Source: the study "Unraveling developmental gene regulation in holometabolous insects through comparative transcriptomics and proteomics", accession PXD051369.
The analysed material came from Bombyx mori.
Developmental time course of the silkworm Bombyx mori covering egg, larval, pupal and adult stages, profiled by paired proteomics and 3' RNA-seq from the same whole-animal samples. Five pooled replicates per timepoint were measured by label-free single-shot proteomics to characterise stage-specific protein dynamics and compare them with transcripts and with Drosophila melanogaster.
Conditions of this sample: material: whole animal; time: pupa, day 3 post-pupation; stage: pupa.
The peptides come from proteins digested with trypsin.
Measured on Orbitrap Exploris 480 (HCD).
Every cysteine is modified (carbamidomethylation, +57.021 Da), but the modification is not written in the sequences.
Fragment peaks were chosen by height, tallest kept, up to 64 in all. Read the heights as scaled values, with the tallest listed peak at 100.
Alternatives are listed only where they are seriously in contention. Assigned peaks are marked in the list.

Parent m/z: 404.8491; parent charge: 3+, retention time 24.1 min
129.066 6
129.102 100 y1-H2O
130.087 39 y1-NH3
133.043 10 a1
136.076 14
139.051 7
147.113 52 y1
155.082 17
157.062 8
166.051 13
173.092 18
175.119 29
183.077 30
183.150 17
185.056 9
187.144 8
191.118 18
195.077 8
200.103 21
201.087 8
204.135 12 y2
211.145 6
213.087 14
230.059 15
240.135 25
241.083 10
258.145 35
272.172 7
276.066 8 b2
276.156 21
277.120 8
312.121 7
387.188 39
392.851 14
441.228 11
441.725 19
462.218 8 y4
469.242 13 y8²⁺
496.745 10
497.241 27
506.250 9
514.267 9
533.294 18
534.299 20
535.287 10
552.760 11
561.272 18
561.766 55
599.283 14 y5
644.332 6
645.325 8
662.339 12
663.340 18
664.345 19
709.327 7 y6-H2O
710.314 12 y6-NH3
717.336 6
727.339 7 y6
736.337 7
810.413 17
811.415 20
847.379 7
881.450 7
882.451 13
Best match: CDPIQHEEGK (high, 99%)
Formula: C49H77N15O19S
Matched intensity: 26%
Bonds covered: 6 of 9
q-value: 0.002